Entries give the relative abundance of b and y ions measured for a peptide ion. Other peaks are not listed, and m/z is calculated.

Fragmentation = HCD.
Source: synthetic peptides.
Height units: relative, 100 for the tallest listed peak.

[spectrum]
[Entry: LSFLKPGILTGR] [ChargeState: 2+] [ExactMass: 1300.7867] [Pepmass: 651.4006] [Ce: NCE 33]
|mass|Relative intensity|annotation|
|---|---|---|
|175.1190|11|y1|
|201.1234|5|b2|
|333.1881|2|y3|
|348.1918|13|b3|
|357.2189|3|y7++|
|421.2664|6|y8++|
|446.2722|2|y4|
|461.2758|2|b4|
|551.3426|3|y10++|
|594.8586|3|y11++|
|616.3777|5|y6|
|713.4304|100|y7|
|841.5254|20|y8|
|954.6095|7|y9|
|1101.6779|4|y10|

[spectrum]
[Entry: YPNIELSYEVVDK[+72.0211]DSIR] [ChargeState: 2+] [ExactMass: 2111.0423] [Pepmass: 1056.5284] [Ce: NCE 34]
|mass|Relative intensity|annotation|
|---|---|---|
|175.1190|100|y1|
|261.1234|49|b2|
|288.2030|14|y2|
|375.1663|67|b3|
|375.2350|66|y3|
|488.2504|29|b4|
|490.2620|13|y4|
|617.2930|26|b5|
|690.3781|91|y5|
|805.4050|29|y6|
|904.4734|36|y7|
|1003.5419|31|y8|
|1132.5845|44|y9|
|1295.6478|46|y10|
|1382.6798|90|y11|
|1495.7639|36|y12|
|1624.8065|17|y13|
|1737.8905|10|y14|

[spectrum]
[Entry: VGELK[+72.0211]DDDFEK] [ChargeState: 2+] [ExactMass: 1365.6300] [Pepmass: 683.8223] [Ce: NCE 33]
|mass|Relative intensity|annotation|
|---|---|---|
|147.1128|16|y1|
|157.0972|37|b2|
|276.1554|12|y2|
|286.1397|58|b3|
|399.2238|8|b4|
|423.2238|24|y3|
|484.7140|13|y7++|
|538.2507|19|y4|
|541.2560|24|y8++|
|599.3399|3|b5|
|634.2881|2|y10++|
|653.2777|27|y5|
|714.3668|1|b6|
|768.3046|94|y6|
|829.3938|1|b7|
|944.4207|2|b8|
|968.4207|100|y7|
|1081.5048|51|y8|
|1091.4891|2|b9|
|1210.5474|12|y9|
|1267.5688|51|y10|

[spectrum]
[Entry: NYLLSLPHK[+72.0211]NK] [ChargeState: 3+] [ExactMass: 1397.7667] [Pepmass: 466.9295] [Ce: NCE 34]
|mass|Relative intensity|annotation|
|---|---|---|
|147.1128|12|y1|
|261.1557|4|y2|
|278.1135|12|b2|
|299.6690|8|y4++|
|348.1954|46|y5++|
|391.1976|7|b3|
|404.7374|6|y6++|
|448.2534|10|y7++|
|461.2718|30|y3|
|504.7955|12|y8++|
|598.3307|22|y4|
|695.3835|100|y5|
|808.4676|7|y6|
|895.4996|29|y7|
|1008.5837|8|y8|

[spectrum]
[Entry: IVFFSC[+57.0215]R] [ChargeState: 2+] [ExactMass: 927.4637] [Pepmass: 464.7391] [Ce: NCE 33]
|mass|Relative intensity|annotation|
|---|---|---|
|175.1190|19|y1|
|213.1598|17|b2|
|335.1496|2|y2|
|422.1816|16|y3|
|569.2501|28|y4|
|716.3185|100|y5|
|815.3868|18|y6|

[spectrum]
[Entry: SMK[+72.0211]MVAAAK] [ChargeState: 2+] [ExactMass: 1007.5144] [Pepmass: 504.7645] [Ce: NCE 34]
|mass|Relative intensity|annotation|
|---|---|---|
|147.1128|34|y1|
|218.1499|31|y2|
|219.0798|13|b2|
|289.1870|32|y3|
|360.2242|52|y4|
|395.7282|20|y7++|
|419.1959|43|b3|
|459.2926|45|y5|
|461.2484|9|y8++|
|550.2364|4|b4|
|590.3331|100|y6|
|790.4492|97|y7|
|921.4896|7|y8|

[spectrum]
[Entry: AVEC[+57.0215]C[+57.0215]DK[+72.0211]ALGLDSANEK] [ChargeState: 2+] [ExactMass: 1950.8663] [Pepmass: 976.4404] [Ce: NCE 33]
|mass|Relative intensity|annotation|
|---|---|---|
|147.1128|18|y1|
|171.1128|35|b2|
|276.1554|11|y2|
|300.1554|12|b3|
|390.1983|26|y3|
|461.2354|12|y4|
|509.2642|11|y10++|
|548.2675|58|y5|
|663.2944|37|y6|
|776.3785|13|y7|
|833.4000|100|y8|
|946.4840|52|y9|
|1017.5211|48|y10|
|1217.6372|14|y11|
|1332.6642|12|y12|

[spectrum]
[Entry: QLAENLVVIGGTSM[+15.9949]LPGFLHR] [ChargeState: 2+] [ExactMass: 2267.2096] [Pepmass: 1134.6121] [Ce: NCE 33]
|mass|Relative intensity|annotation|
|---|---|---|
|175.1190|64|y1|
|242.1499|37|b2|
|312.1779|20|y2|
|313.1870|27|b3|
|425.2619|14|y3|
|442.2296|17|b4|
|572.3303|15|y4|
|629.3518|16|y5|
|669.3566|26|b6|
|726.4045|58|y6|
|768.4250|23|b7|
|1288.6467|100|y12|
|1401.7307|73|y13|
|1500.7992|74|y14|
|1599.8676|24|y15|

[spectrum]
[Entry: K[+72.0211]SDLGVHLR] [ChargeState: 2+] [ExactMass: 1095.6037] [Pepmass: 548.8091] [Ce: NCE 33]
|mass|Relative intensity|annotation|
|---|---|---|
|175.1190|30|y1|
|288.1554|19|b2|
|288.2030|16|y2|
|291.1795|2|y5++|
|347.7216|5|y6++|
|403.1823|49|b3|
|405.2350|2|y7++|
|425.2619|38|y3|
|448.7511|3|y8++|
|516.2664|3|b4|
|524.3303|13|y4|
|573.2878|3|b5|
|581.3518|75|y5|
|672.3563|2|b6|
|694.4359|60|y6|
|809.4628|79|y7|
|896.4948|100|y8|
|922.4993|2|b8|

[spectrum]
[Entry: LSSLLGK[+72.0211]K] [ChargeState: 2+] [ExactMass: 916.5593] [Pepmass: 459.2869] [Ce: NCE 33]
|mass|Relative intensity|annotation|
|---|---|---|
|147.1128|44|y1|
|201.1234|12|b2|
|288.1554|30|b3|
|347.2289|36|y2|
|386.2342|2|b7++|
|401.2395|38|b4|
|404.2504|100|y3|
|514.3235|2|b5|
|517.3344|54|y4|
|571.3450|4|b6|
|630.4185|57|y5|
|717.4505|75|y6|

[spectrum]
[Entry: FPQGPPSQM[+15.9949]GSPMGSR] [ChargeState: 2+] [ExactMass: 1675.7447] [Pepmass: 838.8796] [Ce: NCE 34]
|mass|Relative intensity|annotation|
|---|---|---|
|175.1190|24|y1|
|245.1284|23|b2|
|262.1510|7|y2|
|319.1725|18|y3|
|373.1870|21|b3|
|430.2085|33|b4|
|450.2129|4|y4|
|527.2612|4|b5|
|547.2657|48|y5|
|575.7526|8|y11++|
|624.2790|100|y12++|
|634.2977|10|y6|
|652.7897|20|y13++|
|691.3192|37|y7|
|716.8190|6|y14++|
|765.3454|39|y15++|
|839.4046|55|b8|
|966.4131|10|y9|
|1053.4452|15|y10|
|1150.4979|47|y11|
|1247.5507|39|y12|
|1304.5721|64|y13|
|1415.6083|11|b14|
|1432.6307|22|y14|

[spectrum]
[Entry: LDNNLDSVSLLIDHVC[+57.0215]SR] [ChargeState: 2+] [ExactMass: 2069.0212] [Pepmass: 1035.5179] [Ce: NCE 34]
|mass|Relative intensity|annotation|
|---|---|---|
|175.1190|16|y1|
|229.1183|12|b2|
|262.1510|7|y2|
|343.1612|11|b3|
|422.1816|23|y3|
|457.2041|25|b4|
|521.2501|16|y4|
|570.2882|10|b5|
|658.3090|95|y5|
|685.3151|7|b6|
|772.3472|5|b7|
|773.3359|43|y6|
|886.4200|40|y7|
|999.5040|51|y8|
|1112.5881|24|y9|
|1199.6201|100|y10|
|1298.6885|19|y11|
|1385.7206|34|y12|
|1500.7476|49|y13|
|1613.8315|9|y14|